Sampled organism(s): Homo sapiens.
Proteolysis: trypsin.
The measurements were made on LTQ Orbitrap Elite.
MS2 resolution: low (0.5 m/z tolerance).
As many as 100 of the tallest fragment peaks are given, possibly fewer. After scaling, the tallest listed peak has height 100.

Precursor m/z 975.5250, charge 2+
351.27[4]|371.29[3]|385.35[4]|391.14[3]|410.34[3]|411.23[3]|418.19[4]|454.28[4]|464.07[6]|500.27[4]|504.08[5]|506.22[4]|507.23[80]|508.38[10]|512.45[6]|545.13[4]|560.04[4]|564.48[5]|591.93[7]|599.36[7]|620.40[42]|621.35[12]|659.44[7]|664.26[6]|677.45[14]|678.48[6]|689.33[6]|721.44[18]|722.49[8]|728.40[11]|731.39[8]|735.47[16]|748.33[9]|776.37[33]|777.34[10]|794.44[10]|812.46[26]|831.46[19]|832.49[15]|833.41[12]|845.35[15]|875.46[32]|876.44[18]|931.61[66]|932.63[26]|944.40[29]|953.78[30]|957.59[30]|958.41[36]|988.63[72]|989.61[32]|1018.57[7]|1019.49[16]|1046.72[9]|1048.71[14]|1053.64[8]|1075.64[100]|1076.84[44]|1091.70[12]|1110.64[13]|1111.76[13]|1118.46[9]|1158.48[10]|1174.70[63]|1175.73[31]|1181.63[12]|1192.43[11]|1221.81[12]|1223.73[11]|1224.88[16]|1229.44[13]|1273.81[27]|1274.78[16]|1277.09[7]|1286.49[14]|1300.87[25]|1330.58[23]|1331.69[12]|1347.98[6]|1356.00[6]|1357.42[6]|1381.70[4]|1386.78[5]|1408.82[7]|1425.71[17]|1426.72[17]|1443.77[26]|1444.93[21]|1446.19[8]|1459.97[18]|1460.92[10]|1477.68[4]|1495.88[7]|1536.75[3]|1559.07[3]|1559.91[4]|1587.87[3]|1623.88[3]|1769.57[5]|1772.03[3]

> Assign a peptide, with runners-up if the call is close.
FEDVWVVSGPLTLPQTR(+6.02) - 99%

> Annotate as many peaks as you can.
{"y3 +QTR(+6.02)": 410.34, "y4 +P": 507.23, "y5 +L": 620.40, "y6 +T": 721.44, "y8 +PL": 931.61, "y9 +G": 988.63, "y10 +S": 1075.64, "y11 +V": 1174.70, "y12 +V": 1273.81, "y13 +W": 1459.97, "y14 +V": 1559.07, "b5": 677.45, "b6 +V": 776.37, "b7 +V": 875.46, "b9 +SG": 1019.49, "b12 +PLT": 1330.58, "b13 +L": 1443.77, "b5-H2O": 659.44, "b8-H2O": 944.40, "b13-H2O": 1425.71, "a6": 748.33, "y4 M+1": 508.38, "y5 M+1": 621.35, "b5 M+1": 678.48, "y6 M+1": 722.49, "b6 M+1": 777.34, "b7 M+1": 876.44, "y8 M+1": 932.63, "y9 M+1": 989.61, "y11 M+1": 1175.73, "y12 M+1": 1274.78, "b12 M+1": 1331.69, "b13-H2O M+1": 1426.72, "b13 M+1": 1444.93, "y13 M+1": 1460.92}

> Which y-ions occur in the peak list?
y3, y4, y5, y6, y8, y9, y10, y11, y12, y13 and y14.

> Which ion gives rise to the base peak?
m/z 1075.64 is y10: the last 10 residues (SGPLTLPQTR), charge 1+.

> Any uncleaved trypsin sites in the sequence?
Count: 0.